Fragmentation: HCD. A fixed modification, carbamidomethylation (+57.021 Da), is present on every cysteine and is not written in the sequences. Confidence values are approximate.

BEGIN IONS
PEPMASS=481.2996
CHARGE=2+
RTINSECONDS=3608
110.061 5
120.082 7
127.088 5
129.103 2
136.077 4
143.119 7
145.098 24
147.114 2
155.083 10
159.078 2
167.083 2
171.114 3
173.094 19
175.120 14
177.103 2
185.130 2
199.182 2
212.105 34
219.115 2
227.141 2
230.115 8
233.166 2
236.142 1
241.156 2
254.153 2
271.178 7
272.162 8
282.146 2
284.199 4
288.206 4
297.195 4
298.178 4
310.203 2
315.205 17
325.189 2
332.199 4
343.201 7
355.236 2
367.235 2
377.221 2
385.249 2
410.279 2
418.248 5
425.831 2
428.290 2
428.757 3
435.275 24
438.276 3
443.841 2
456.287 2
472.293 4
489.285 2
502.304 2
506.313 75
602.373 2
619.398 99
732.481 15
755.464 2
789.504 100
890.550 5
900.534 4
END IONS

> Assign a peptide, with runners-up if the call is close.
ATGLLAFIR - 0.99

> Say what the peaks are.
imm(F) at 120.082; int. GL-CO at 143.119; a_2 at 145.098; b_2-H2O at 155.083; int. TG at 159.078; int. GL at 171.114; b_2 at 173.094; y_1 at 175.120; int. LA at 185.130; b_3-H2O at 212.105; int. AF at 219.115; b_3 at 230.115; int. TGL-H2O at 254.153; y_2-NH3 at 271.178; int. TGL at 272.162; int. GLL at 284.199; y_2 at 288.206; y_5^2 at 310.203; a_4 at 315.205; b_4-H2O at 325.189; int. LAF at 332.199; b_4 at 343.201; int. GLLA at 355.236; int. TGLL at 385.249; y_3-NH3 at 418.248; a_5 at 428.290; y_3 at 435.275; b_5-H2O at 438.276; b_5 at 456.287; parent-H2O^2 at 472.293; y_4-NH3 at 489.285; y_4 at 506.313; y_5-NH3 at 602.373; y_5 at 619.398; y_6 at 732.481; y_7 at 789.504; y_8 at 890.550

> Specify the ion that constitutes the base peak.
m/z 789.504 is due to y_7, that is, the last 7 residues (GLLAFIR), charge 1+.

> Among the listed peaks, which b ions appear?
b2, b3, b4 and b5.

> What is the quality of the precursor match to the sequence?
Calc. m/z 481.2951, error +9.3 ppm.